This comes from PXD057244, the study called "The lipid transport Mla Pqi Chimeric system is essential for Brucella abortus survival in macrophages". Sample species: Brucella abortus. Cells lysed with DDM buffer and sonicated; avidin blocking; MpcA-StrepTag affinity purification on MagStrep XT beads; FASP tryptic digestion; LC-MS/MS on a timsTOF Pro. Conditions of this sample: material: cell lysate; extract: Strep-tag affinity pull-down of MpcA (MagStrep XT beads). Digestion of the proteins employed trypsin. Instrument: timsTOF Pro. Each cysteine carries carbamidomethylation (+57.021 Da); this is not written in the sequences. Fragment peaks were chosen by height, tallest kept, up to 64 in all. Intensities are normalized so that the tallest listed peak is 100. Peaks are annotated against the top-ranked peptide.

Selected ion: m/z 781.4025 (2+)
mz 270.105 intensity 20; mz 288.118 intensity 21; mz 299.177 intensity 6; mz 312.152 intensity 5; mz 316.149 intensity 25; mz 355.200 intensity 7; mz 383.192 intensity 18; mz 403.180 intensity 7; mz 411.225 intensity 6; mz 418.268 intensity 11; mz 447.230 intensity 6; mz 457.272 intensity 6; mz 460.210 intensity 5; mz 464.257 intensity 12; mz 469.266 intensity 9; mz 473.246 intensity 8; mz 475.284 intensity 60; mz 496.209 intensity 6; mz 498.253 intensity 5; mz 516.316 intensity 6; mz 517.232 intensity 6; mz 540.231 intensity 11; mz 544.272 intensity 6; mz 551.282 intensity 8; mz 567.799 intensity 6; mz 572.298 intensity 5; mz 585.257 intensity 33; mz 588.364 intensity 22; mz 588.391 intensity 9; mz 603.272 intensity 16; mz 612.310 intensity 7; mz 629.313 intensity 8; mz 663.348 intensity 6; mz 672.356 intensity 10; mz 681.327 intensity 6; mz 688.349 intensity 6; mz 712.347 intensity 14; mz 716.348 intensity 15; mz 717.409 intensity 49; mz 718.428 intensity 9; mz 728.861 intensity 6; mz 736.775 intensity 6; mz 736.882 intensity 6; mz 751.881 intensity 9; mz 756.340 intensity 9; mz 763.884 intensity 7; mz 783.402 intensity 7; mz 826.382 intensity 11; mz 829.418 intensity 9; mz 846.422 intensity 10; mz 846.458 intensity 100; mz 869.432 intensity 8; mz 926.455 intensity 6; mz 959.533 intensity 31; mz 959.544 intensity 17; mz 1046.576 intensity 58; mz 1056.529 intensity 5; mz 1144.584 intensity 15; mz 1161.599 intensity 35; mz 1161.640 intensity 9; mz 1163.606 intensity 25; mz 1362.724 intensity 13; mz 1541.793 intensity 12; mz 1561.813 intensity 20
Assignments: [(418.268, "y4"), (475.284, "y5"), (588.364, "y6"), (717.409, "y7"), (846.458, "y8"), (959.544, "y9"), (1046.576, "y10"), (1161.599, "y11"), (288.118, "b3"), (603.272, "b6"), (716.348, "b7"), (457.272, "y5-H2O"), (829.418, "y8-NH3"), (1144.584, "y11-NH3"), (572.298, "y11-H2O²⁺"), (672.356, "y13-H2O²⁺"), (736.882, "y14-H2O²⁺"), (270.105, "b3-H2O"), (383.192, "b4-H2O"), (585.257, "b6-H2O"), (688.349, "a7"), (316.149, "int SIN[Deamidated]"), (403.180, "int SIN[Deamidated]S")]
Proposed sequence: AESIN[Deamidated]SLEELGTVAK - 0.99
Precursor mass error: +1.4 ppm
Intensity explained: 60%
From protein: Small ribosomal subunit protein uS9 (rpsI, Q57DW2)
Residues: 2-16
Organism: Brucella abortus
Observed mass: 1560.790 Da